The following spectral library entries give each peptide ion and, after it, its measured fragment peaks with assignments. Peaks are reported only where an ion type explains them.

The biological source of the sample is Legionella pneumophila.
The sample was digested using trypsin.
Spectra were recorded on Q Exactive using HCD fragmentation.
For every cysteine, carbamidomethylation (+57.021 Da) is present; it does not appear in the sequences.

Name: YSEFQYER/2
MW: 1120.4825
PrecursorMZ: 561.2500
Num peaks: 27
101.07 3 Imm-Q
102.06 8 Imm-E
120.08 7 Imm-F
136.08 100 Imm-Y
158.09 7 y1-NH3
175.12 35 y1
189.09 6 internal SE-CO
199.07 4 internal SE-H2O
217.08 14 internal SE
223.11 27 a2
233.09 14 b2-H2O
251.10 11 b2
276.13 3 internal FQ
287.13 3 y2-NH3
304.16 10 y2
362.13 9 b3-H2O
380.14 2 b3
450.20 2 y3-NH3
467.23 14 y3
577.27 3 y4-H2O
578.26 4 y4-NH3
595.28 18 y4
742.35 38 y5
853.38 4 y6-H2O
871.40 39 y6
940.42 4 y7-H2O
958.43 44 y7
Match confidence: secure

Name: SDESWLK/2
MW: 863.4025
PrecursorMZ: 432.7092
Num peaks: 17
102.06 23 Imm-E
129.10 42 y1-H2O
130.09 37 y1-NH3
147.11 78 y1
159.09 47 Imm-W
175.07 88 a2
203.07 86 b2
242.19 10 y2-H2O
260.20 100 y2
332.11 11 b3
385.15 36 internal ESW-H2O
403.16 23 internal ESW
446.28 15 y3
533.31 64 y4
644.34 38 y5-H2O
662.35 90 y5
777.38 48 y6
Match confidence: secure

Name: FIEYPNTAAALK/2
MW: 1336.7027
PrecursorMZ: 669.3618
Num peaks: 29
102.06 2 Imm-E
120.08 50 Imm-F
129.10 3 y1-H2O
136.08 7 Imm-Y
147.11 4 y1
212.10 4 internal PN
215.14 3 internal IE-CO
233.16 100 a2
243.13 6 internal IE
261.16 43 b2
265.12 6 internal EY-CO
293.11 3 internal EY
313.15 4 internal PNT
331.23 3 y3
384.19 3 internal PNTA
390.20 23 b3
393.23 9 y8^2
402.27 8 y4
455.23 3 internal PNTAA
473.31 3 y5
474.76 2 y9^2
526.26 7 internal PNTAAA
553.27 2 b4
574.36 4 y6
688.40 3 y7
785.45 52 y8
948.52 17 y9
1059.55 5 y10-H2O
1077.56 22 y10
Match confidence: secure

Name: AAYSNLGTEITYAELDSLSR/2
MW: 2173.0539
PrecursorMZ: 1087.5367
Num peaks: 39
136.08 58 Imm-Y
175.12 10 y1
200.14 7 internal NL-CO
202.08 11 internal SN
228.13 6 internal NL
251.10 8 internal YS
262.15 13 y2
306.14 18 b3
315.17 8 internal SNL
347.14 6 internal YSN-H2O
365.15 16 internal YSN
375.17 7 b4-H2O
393.18 9 b4
462.27 36 y4
478.23 7 internal YSNL
489.21 15 b5-H2O
490.19 18 b5-NH3
507.22 13 b5
577.29 19 y5
592.31 11 a6
602.29 6 b6-H2O
603.28 21 b6-NH3
620.30 31 b6
660.30 6 b7-NH3
690.38 28 y6
819.42 29 y7
889.40 10 b9-H2O
890.46 54 y8
907.42 7 b9
1053.52 53 y9
1154.57 96 y10
1267.65 51 y11
1378.69 7 y12-H2O
1396.70 40 y12
1497.75 32 y13
1536.75 16 y14-H2O
1554.76 100 y14
1667.85 20 y15
1781.89 6 y16
Match confidence: secure

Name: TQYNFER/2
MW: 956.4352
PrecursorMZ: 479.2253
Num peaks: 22
101.07 7 Imm-Q
120.08 2 Imm-F
136.08 8 Imm-Y
158.09 2 y1-NH3
175.12 18 y1
202.12 4 a2
212.10 8 b2-H2O
213.09 2 b2-NH3
230.11 35 b2
278.11 4 internal YN
287.13 2 y2-NH3
304.16 6 y2
419.70 4 y6-H2O^2
425.18 2 internal YNF
434.20 2 y3-NH3
451.23 7 y3
548.25 5 y4-NH3
565.27 22 y4
711.31 4 y5-NH3
728.34 100 y5
839.37 15 y6-NH3
856.40 4 y6
Match confidence: secure

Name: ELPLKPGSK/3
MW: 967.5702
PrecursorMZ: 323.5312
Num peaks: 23
102.06 5 a1
129.10 100 y1-H2O
130.09 11 y1-NH3
147.11 17 y1
194.61 4 y4^2
215.14 50 a2
216.13 4 y2-H2O
225.12 11 b2-H2O
234.14 6 y2
242.11 6 internal PGS
242.82 12 y7^3
243.13 4 b2
291.17 6 y3
315.20 5 y6^2
339.24 5 internal PLK
354.72 4 y7-H2O^2
363.73 36 y7^2
370.21 11 y4-H2O
388.22 76 y4
498.30 7 y5-H2O
516.31 34 y5
611.39 3 y6-H2O
629.40 29 y6
Match confidence: secure